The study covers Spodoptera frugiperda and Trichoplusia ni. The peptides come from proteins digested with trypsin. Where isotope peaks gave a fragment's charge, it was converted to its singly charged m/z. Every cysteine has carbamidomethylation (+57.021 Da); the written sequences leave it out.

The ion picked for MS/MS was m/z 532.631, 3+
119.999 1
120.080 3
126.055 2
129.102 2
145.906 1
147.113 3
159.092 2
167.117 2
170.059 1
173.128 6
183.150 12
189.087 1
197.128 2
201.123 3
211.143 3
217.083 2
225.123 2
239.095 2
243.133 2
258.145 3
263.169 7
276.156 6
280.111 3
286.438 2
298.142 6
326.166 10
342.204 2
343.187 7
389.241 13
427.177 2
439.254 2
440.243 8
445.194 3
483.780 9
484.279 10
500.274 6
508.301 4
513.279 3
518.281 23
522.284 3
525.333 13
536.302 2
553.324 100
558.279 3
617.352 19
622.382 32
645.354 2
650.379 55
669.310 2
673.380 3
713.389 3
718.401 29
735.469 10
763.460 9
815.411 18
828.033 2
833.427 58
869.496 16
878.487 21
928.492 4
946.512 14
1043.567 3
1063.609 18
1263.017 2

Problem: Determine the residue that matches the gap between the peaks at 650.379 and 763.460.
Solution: It works out to 113.081, which fits leucine or isoleucine (L/I) (residue mass 113.084).

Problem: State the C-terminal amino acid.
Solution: Lysine (K)

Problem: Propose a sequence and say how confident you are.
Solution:
#1 WRPLPLDTVELEK (confident)

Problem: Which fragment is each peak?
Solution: 129.10: y1-H2O, 147.11: y1, 159.09: imm W, 173.13: int. TV-CO, 183.15: int. PL-CO, 189.09: int. DT-CO, 201.12: int. TV, 211.14: int. PL, 217.08: int. DT, 225.12: int. EL-H2O, 243.13: int. EL, 258.15: y2-H2O, 276.16: y2, 326.17: b2-NH3, 342.20: int. VEL, 343.19: b2, 389.24: y3, 439.25: int. LPLD, 440.24: b3, 445.19: int. DTVE, 500.27: y4-H2O, 513.28: y9-H2O++, 518.28: y4, 522.28: y9++, 525.33: a4, 536.30: b4-NH3, 553.32: b4, 617.35: y5, 622.38: a5, 650.38: b5, 718.40: y6, 735.47: a6, 763.46: b6, 815.41: y7-H2O, 833.43: y7, 878.49: b7, 928.49: y8-H2O, 946.51: y8, 1043.57: y9

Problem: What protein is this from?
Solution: DNA topoisomerase (LOC118264684, A0A9R0CY08, Spodoptera frugiperda), residues 318 to 330 (other genes whose proteins hold it: 2).

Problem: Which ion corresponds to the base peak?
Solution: At m/z 553.324 the ion is b4, which denotes the first 4 residues (WRPL), charge 1+.